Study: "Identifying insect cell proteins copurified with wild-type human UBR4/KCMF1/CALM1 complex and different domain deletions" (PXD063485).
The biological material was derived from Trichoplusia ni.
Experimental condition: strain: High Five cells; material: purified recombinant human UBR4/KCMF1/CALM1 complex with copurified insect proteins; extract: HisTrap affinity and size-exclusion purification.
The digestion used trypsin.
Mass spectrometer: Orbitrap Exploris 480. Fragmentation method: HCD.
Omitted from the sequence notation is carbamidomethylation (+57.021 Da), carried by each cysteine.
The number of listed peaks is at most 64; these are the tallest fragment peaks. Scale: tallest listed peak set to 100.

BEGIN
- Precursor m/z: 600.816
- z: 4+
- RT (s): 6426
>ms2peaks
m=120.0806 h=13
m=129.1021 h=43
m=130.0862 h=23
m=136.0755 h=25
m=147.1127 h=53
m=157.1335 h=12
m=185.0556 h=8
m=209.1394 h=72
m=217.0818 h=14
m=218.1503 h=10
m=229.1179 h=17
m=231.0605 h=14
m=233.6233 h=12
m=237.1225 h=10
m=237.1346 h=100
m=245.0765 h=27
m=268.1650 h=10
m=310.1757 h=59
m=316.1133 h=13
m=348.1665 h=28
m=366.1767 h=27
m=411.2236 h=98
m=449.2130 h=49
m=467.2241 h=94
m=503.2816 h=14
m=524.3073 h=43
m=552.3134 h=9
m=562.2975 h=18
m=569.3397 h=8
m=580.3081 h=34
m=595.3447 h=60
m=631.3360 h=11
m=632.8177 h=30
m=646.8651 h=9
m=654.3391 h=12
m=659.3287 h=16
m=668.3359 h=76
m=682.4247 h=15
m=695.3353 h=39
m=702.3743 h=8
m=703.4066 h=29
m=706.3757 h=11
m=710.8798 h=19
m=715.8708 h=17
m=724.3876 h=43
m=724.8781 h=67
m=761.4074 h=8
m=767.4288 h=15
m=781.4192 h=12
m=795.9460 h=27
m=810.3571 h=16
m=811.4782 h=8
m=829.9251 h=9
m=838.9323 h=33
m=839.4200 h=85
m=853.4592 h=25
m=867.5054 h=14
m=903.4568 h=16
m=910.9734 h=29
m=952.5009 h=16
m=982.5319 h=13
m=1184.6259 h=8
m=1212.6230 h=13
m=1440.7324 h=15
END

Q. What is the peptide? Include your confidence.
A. HVETLDDGQLRALLDEAITYK
Probability: 99%

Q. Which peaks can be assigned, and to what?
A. y1-H2O (129.1021) | y1-NH3 (130.0862) | Y immonium (136.0755) | y1 (147.1127) | a2 (209.1394) | int. DE-CO (217.0818) | int. VE (229.1179) | int. DD (231.0605) | b2 (237.1346) | int. DE (245.0765) | y2 (310.1757) | int. DEA (316.1133) | b3 (366.1767) | y3 (411.2236) | b4-H2O (449.2130) | b4 (467.2241) | y4 (524.3073) | a5 (552.3134) | b5-H2O (562.2975) | b5 (580.3081) | y5 (595.3447) | b11++ (632.8177) | y11++ (646.8651) | b12-H2O++ (659.3287) | b12++ (668.3359) | b6 (695.3353) | y12++ (703.4066) | y6-H2O (706.3757) | b13-H2O++ (715.8708) | y6 (724.3876) | b13++ (724.8781) | y13++ (767.4288) | b14++ (781.4192) | y14++ (795.9460) | b7 (810.3571) | b15-H2O++ (829.9251) | b15++ (838.9323) | y7 (839.4200) | y15++ (853.4592) | b16++ (903.4568) | y16++ (910.9734) | y8 (952.5009)